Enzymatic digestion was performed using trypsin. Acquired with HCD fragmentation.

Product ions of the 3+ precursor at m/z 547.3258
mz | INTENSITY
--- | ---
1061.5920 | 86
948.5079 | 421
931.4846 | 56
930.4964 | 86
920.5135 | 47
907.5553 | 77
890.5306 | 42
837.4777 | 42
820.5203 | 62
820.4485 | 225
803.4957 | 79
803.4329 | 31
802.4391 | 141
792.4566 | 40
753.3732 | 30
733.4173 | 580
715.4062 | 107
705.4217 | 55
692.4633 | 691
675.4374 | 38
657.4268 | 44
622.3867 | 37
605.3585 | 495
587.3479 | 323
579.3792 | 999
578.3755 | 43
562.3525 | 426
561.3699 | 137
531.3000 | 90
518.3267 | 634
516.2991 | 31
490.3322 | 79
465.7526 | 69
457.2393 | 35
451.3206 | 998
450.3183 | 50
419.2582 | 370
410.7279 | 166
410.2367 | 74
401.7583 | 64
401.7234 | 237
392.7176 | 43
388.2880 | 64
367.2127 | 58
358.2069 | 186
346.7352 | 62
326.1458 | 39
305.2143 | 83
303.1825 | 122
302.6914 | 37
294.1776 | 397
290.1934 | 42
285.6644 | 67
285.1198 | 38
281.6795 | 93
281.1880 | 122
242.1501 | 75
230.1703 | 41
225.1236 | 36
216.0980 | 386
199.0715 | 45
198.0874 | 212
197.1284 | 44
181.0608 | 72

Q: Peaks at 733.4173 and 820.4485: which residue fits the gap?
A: With a residue mass of 87.0320, serine (S) matches the gap of 87.0312.

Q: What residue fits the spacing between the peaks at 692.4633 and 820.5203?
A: The spacing comes out at 128.0570. That corresponds to glutamine (Q), residue mass 128.0586.

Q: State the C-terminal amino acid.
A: Lysine [K].

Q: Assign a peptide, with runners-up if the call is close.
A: [+304.2071]-NVSQSQLQK[+304.2071] (confident)

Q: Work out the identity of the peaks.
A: 198.0874 = int(SQ-H2O) | 216.0980 = int(SQ) | 242.1501 = int(QL) | 281.6795 = y2-NH3²⁺ | 290.1934 = y2²⁺ | 305.2143 = intact tag | 346.7352 = y3²⁺ | 419.2582 = b1 | 451.3206 = y1 | 457.2393 = int(QSQL) | 490.3322 = a2 | 518.3267 = b2 | 561.3699 = y2-H2O | 562.3525 = y2-NH3 | 579.3792 = y2 | 587.3479 = b3-H2O | 605.3585 = b3 | 675.4374 = y3-NH3 | 692.4633 = y3 | 705.4217 = a4 | 715.4062 = b4-H2O | 733.4173 = b4 | 792.4566 = a5 | 802.4391 = b5-H2O | 803.4957 = y4-NH3 | 820.4485 = b5 | 820.5203 = y4 | 890.5306 = y5-NH3 | 907.5553 = y5 | 920.5135 = a6 | 930.4964 = b6-H2O | 931.4846 = b6-NH3 | 948.5079 = b6 | 1061.5920 = b7

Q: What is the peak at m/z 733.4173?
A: m/z 733.4173: b4, the first 4 residues (NVSQ), charge 1+.

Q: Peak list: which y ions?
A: y1, y2, y3, y4 and y5.

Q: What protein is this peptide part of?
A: Poly(A) RNA polymerase, mitochondrial (Mtpap, Q9D0D3), residues 492 to 500.

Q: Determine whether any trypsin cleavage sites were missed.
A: Zero missed sites.